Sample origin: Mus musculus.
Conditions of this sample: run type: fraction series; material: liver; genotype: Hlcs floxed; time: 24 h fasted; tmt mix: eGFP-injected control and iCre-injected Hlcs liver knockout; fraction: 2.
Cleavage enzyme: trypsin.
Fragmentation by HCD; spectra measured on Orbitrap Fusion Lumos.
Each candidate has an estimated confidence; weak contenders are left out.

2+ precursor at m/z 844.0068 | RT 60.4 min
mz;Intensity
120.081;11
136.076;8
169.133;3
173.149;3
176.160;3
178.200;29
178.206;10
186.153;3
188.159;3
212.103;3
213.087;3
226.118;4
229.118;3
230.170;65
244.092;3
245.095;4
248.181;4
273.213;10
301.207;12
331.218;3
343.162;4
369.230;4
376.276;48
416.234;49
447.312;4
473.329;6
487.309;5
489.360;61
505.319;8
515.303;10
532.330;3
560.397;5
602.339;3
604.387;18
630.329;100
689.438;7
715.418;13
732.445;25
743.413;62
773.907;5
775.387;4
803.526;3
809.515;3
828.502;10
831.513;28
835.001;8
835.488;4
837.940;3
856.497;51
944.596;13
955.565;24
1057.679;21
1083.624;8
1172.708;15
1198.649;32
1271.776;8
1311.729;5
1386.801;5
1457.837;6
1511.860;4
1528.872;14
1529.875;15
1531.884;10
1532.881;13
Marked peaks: int DL (229.118), whole tag (230.170), int QD (244.092), a1 (273.213), b1 (301.207), int VQD (343.162), y1 (376.276), b2 (416.234), a3 (487.309), y2 (489.360), b3 (515.303), a4 (602.339), y3 (604.387), b4 (630.329), y4-NH3 (715.418), y4 (732.445), b5 (743.413), a6 (828.502), y5 (831.513), parent-H2O++ (835.001), parent-NH3++ (835.488), b6 (856.497), y6 (944.596), b7 (955.565), y7 (1057.679), b8 (1083.624), y8 (1172.708), b9 (1198.649), y9 (1271.776), b10 (1311.729), y10 (1386.801)
Candidate: (tmt)-ADVDLIVQDLK(tmt) (confident)
Explained intensity: 77%
Bond coverage: 10 of 10
Source protein: Selenocysteine lyase (Scly, Q9JLI6)
Taxon: Mus musculus
Neutral mass: 1685.999 Da